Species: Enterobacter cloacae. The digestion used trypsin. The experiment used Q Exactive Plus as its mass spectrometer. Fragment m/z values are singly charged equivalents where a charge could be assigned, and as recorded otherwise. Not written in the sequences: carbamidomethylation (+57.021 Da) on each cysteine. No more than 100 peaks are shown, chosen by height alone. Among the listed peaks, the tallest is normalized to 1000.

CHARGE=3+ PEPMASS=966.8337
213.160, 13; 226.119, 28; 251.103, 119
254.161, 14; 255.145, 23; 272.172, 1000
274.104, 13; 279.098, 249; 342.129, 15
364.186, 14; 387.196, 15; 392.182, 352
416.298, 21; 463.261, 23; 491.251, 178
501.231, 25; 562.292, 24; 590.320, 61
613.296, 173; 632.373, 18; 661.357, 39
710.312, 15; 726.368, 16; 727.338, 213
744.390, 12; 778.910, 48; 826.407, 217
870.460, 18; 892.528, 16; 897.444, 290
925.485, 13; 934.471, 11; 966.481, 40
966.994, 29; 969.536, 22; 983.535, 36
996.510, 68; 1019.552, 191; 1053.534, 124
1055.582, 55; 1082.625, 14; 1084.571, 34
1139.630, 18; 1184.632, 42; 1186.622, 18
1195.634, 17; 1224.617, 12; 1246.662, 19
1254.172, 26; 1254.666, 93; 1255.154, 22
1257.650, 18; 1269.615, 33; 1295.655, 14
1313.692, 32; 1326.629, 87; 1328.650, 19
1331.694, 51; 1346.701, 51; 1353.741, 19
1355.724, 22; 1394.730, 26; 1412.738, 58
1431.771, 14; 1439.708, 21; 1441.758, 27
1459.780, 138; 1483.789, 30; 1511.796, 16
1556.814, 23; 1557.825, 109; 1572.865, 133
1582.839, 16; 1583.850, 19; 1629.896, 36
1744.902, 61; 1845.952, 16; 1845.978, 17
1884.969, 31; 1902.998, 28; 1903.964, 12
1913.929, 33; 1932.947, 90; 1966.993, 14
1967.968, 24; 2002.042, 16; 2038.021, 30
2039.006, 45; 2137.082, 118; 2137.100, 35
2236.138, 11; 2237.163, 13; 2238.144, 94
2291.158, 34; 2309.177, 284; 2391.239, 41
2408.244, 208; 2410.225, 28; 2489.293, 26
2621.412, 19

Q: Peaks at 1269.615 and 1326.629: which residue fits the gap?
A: The separation is 57.014, consistent with glycine (G) at residue mass 57.021.

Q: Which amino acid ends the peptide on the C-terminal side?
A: Arginine [R].

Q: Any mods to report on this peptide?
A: The answer is no.

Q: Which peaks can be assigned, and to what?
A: 272.172 y2 +PR | 387.196 y3 +D | 613.296 y5 +PE | 727.338 y6 +N | 826.407 y7 +V | 897.444 y8 +A | 996.510 y9 +V | 1053.534 y10 +G | 1269.615 y12 +DT | 1326.629 y13 +G | 1439.708 y14 +L | 2137.082 y20 | 2238.144 y21 +T | 2309.177 y22 +A | 2408.244 y23 +V | 279.098 b2 +DY | 392.182 b3 +L | 491.251 b4 +V | 590.320 b5 +V | 661.357 b6 +A | 1019.552 b9 +TTR | 1346.701 b12 +PET | 1459.780 b13 +L | 1572.865 b14 +L | 1629.896 b15 +G | 1744.902 b16 +D | 1845.952 b17 +T | 1902.998 b18 +G | 2002.042 b19 +V | 254.161 y2-H2O | 255.145 y2-NH3 | 710.312 y6-NH3 | 2291.158 y22-H2O | 2391.239 y23-NH3 | 2489.293 y24-H2O | 744.390 b7-H2O | 1441.758 b13-H2O | 1884.969 b18-H2O | 251.103 a2 | 364.186 a3 | 213.160 internal-LV | 274.104 internal-GDT | 342.129 internal-PED

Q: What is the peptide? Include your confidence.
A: DYLVVATTRPETLLGDTGVAVNPEDPR (firm, 99%)